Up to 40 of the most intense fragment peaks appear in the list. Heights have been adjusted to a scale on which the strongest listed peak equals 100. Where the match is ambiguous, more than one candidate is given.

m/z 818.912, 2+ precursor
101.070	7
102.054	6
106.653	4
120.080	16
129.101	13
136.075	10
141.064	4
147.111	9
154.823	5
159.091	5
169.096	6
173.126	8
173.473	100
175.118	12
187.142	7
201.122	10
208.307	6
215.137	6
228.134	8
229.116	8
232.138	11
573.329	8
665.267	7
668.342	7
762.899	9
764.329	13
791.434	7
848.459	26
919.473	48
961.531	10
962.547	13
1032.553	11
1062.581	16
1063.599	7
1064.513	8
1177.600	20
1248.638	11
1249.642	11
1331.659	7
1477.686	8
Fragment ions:
* 101.070 = immonium Q
* 102.054 = immonium E
* 120.080 = immonium F
* 141.064 = b2-H2O
* 175.118 = y1
* 232.138 = y2
* 573.329 = y5
* 848.459 = y7
* 961.531 = y8
* 1062.581 = y9
* 1177.600 = y10
* 1248.638 = y11
* 1249.642 = y11 iso1
* 1331.659 = y12-H2O
Candidate: ASETADTLFQEVLGR (confidence 99%)
Chemical formula: C70H113N19O26
Theoretical neutral mass: 1635.8104 Da
Share of listed intensity explained: 33%
Order taken from the database: A1-T4, F9-Q10, E11-L13

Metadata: The material is from Labeo rohita. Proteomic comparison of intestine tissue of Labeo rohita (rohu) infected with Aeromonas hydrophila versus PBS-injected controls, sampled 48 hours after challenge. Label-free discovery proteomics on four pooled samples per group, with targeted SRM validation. Sample details: material: intestine tissue; treatment: vehicle (PBS injection); time: 48 hours post infection. enzyme=trypsin. Spectra from Orbitrap Fusion, fragmentation method HCD.